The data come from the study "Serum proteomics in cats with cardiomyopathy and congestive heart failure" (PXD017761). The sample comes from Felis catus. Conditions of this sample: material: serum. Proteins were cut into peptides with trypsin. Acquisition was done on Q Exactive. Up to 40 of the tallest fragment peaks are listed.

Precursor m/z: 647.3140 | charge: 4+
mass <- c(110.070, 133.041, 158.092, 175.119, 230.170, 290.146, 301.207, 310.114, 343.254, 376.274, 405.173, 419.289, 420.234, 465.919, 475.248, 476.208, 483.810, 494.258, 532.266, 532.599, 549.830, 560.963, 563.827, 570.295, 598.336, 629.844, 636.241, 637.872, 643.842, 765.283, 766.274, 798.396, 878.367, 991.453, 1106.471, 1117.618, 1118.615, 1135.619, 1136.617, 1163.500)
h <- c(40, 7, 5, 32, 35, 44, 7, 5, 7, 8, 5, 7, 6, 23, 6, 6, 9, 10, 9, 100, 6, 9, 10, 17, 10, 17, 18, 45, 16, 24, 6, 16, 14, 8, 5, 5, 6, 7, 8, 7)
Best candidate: (tmt)-IHK(tmt)EC(cam)C(cam)HGDLLEC(cam)ADDR [0.99]
Elemental formula: C100[13C]8H174N30[15N]2O35S3 | Theoretical neutral mass: 2585.2191 Da | Precursor mass error: +3.0 ppm | Explained intensity: 73% | Protein's organism: Felis catus
Fragment annotation: imm H = 110.070, imm C(cam) = 133.041, y(1)-NH3 = 158.092, y(1) = 175.119, tag ion = 230.170, y(2) = 290.146, y(5)-NH3(2+) = 310.114, b(1) = 343.254, y(3) = 405.173, b(3)(2+) = 419.289, b(7)(3+) = 475.248, y(4) = 476.208, b(4)(2+) = 483.810, b(8)(3+) = 494.258, b(9)(3+) = 532.599, b(5)(2+) = 563.827, b(10)(3+) = 570.295, y(5) = 636.241, b(6)(2+) = 643.842, y(6) = 765.283, b(9)(2+) = 798.396, y(7) = 878.367, y(8) = 991.453, y(9) = 1106.471, y(10) = 1163.500